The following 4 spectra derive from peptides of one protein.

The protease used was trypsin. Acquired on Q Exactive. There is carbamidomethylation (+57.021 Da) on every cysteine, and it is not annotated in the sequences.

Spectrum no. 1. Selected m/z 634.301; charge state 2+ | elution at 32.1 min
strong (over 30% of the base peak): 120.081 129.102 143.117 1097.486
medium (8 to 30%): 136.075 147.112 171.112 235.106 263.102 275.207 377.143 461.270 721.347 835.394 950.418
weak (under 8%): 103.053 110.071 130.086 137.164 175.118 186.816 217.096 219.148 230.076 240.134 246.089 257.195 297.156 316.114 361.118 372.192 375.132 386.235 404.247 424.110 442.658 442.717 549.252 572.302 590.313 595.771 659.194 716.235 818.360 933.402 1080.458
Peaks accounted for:
- 120.081: immonium F
- 143.117: a2
- 129.102: y1-18
- 1097.486: y9
- 950.418: y8
- 171.112: b2
- 461.270: y4
- 835.394: y7
- 275.207: y2
- 263.102: int(FD)
- 147.112: y1
- 377.143: int(FDN)
- 235.106: int(FD-28)
- 721.347: y6
- 230.076: int(DN)
- 590.313: y5
- 130.086: y1-17
- 549.252: y9^2+
- 818.360: y7-17
- 933.402: y8-17
- 386.235: y3-18
- 404.247: y3
- 246.089: int(NM)
- 1080.458: y9-17
- 257.195: y2-18
- 375.132: int(NME)
- 572.302: y5-18
- 316.114: int(EGE)
- 361.118: int(DNM)
Ranking:
#1 AVFDNMEGEKK (0.99)

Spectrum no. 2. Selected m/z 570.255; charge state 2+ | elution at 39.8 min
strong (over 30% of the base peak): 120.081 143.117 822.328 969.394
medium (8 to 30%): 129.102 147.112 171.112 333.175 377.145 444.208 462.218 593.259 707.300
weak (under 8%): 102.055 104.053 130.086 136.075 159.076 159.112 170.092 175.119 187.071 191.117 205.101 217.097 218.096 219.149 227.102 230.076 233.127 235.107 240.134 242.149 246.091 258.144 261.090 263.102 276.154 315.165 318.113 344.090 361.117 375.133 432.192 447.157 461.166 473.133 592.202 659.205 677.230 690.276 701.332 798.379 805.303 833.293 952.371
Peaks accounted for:
- 143.117: a2
- 120.081: immonium F
- 969.394: y8
- 822.328: y7
- 333.175: y3
- 707.300: y6
- 171.112: b2
- 377.145: int(FDN)
- 462.218: y4
- 129.102: y1-18
- 147.112: y1
- 593.259: y5
- 444.208: y4-18
- 130.086: y1-17
- 263.102: int(FD)
- 230.076: int(DN)
- 235.107: int(FD-28)
- 258.144: y2-18
- 690.276: y6-17
- 246.091: int(NM)
- 276.154: y2
- 805.303: y7-17
- 261.090: int(ME)
- 375.133: int(NME)
- 104.053: immonium M
- 218.096: int(NM-28)
- 952.371: y8-17
- 318.113: int(MEG)
- 102.055: immonium E
- 159.076: int(EG-28)
- 361.117: int(DNM)
- 187.071: int(EG)
- 315.165: y3-18
Ranking:
#1 AVFDNMEGEK (0.99)

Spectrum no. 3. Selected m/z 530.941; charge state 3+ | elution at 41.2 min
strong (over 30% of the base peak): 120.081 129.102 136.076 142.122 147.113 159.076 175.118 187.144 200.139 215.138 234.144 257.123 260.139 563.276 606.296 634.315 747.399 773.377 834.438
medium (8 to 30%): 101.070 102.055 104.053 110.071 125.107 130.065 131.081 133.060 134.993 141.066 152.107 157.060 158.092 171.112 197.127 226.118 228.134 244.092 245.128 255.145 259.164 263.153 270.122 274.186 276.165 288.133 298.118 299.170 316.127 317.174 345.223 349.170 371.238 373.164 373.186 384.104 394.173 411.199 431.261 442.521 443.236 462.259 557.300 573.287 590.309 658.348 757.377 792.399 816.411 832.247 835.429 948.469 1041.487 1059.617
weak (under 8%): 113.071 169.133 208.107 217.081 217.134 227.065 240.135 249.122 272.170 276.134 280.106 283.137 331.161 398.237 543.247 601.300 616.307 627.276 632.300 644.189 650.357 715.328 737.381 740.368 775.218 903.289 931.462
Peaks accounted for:
- 129.102: y1-18
- 234.144: y2
- 187.144: a2
- 834.438: y7
- 120.081: immonium F
- 147.113: y1
- 215.138: b2
- 101.070: immonium Q
- 373.186: int(PFQ)
- 462.259: y4
- 948.469: y8
- 590.309: y5
- 349.170: y3
- 573.287: y5-17
- 197.127: b2-18
- 757.377: b7
- 816.411: y7-18
- 601.300: int(PFQLD)
- 737.381: y6
- 740.368: b7-17
- 931.462: y8-17
- 331.161: y3-18
Ranking:
#1 LTDQGKNPFQLDSK (0.99)
Probable second peptide in the scan: NIAVSSTESVYGNPR/3 at m/z 531.93, with y1 175.118, b2 228.134, y2 272.170, b3 299.170, b4 398.237, y4 443.236, y5 606.296, y7 792.399

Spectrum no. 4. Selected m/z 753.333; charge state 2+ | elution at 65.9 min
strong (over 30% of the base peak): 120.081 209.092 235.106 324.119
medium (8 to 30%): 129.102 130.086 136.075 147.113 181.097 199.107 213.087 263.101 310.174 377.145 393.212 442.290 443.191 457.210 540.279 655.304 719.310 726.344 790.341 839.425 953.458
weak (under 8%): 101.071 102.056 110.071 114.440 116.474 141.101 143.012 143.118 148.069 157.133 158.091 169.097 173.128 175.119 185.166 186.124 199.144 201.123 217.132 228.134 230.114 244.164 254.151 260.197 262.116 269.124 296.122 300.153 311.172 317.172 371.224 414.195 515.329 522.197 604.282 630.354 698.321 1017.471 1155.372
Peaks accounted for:
- 120.081: immonium F
- 324.119: b3-18
- 209.092: b2-18
- 235.106: int(DF-28)
- 726.344: y6-64
- 129.102: y1-18
- 147.113: y1
- 136.075: immonium Y
- 310.174: y2
- 393.212: y3-64
- 130.086: y1-17
- 457.210: y3
- 790.341: y6
- 540.279: y4-64
- 377.145: int(DFN)
- 213.087: int(PD)
- 839.425: y7-64
- 719.310: y5
- 655.304: y5-64
- 199.107: a2
- 263.101: int(DF)
- 102.056: a1
- 300.153: int(LAD)
- 1017.471: y8
- 604.282: y4
- 414.195: int(NLAD)
- 698.321: b6-18
- 262.116: int(FN)
- 228.134: int(NL)
Ranking:
#1 EPDFNLADFM(ox)YK (0.99)

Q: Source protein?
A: Pyruvate:ferredoxin (Flavodoxin) oxidoreductase (HMPREF9195_00206, A0AA87NRN2, Treponema medium).

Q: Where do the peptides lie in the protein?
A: AVFDNMEGEK (385-394), AVFDNMEGEKK (385-395), LTDQGKNPFQLDSK (1118-1131), EPDFNLADFMYK (1132-1143).

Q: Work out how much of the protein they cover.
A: Covered: 37 of 1184 residues = 3%.